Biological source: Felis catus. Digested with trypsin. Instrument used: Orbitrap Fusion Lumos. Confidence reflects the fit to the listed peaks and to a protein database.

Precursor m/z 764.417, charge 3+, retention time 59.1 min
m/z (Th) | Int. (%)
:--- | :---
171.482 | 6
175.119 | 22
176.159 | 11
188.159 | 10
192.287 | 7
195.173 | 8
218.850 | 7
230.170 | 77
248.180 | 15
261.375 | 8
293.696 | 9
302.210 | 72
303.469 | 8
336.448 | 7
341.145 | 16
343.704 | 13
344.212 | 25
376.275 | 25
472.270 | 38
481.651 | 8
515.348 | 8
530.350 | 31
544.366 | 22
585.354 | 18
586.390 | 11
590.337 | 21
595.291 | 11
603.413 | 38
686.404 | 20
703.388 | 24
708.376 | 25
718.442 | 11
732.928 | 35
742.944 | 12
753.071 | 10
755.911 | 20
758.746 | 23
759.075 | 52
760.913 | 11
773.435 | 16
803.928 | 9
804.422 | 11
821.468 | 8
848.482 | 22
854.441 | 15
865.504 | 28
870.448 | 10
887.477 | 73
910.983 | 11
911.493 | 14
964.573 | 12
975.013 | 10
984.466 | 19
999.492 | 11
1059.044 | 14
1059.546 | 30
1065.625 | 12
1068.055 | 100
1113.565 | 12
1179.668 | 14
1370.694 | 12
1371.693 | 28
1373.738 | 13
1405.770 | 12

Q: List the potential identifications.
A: [TMT6plex]-NQVAMNPQNTVFDAK[TMT6plex]R - 99%

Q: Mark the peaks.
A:
  230.170 tag ion
  302.210 y3^2+
  759.075 precursor-17^3+ M+1
  472.270 b2
  603.413 y3
  865.504 y5
  344.212 b1
  758.746 precursor-17^3+
  848.482 y5-17
  175.119 y1
  590.337 y8^2+
  1179.668 y8
  964.573 y6
  1065.625 y7
  718.442 y4
  586.390 y3-17
  293.696 y3-17^2+
  515.348 y2-17